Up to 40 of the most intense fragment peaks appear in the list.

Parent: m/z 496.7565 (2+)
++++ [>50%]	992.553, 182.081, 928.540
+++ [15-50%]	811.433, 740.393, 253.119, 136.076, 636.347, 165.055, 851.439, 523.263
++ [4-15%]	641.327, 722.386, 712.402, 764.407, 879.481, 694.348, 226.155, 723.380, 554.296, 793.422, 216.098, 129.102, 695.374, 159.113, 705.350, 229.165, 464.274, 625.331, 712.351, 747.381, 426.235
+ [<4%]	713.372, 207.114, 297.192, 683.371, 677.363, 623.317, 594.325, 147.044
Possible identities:
1. PKAEQSVAY	99%
Mods: none
Formula: C44H69N11O15
Error: +1.0 ppm
Share of listed intensity explained: 45%
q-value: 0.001
Organism: Homo sapiens
Precursor neutral mass: 991.498 Da
Fragment ions:
mz,ion
182.081,y1
253.119,y2
226.155,b2
297.192,b3
426.235,b4
554.296,b5
641.327,b6
740.393,b7
811.433,b8
623.317,b6-18
722.386,b7-18
793.422,b8-18
712.402,a7
216.098,int. QS
136.076,imm. Y
Looks chimeric with: AASQINRAY (2+, m/z 497.26): y4 523.263, y5 636.347, y6 764.407, y7 851.439

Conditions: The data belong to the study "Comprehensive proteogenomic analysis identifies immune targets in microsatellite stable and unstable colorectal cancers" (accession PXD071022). Organism: Homo sapiens. Recorded for this sample: material: primary tumor tissue (colon); clinical group: colorectal adenocarcinoma; extract: HLA class I peptides (W6/32 immunoprecipitation). Digestion protocol: none (no protease). The data come from Orbitrap Ascend.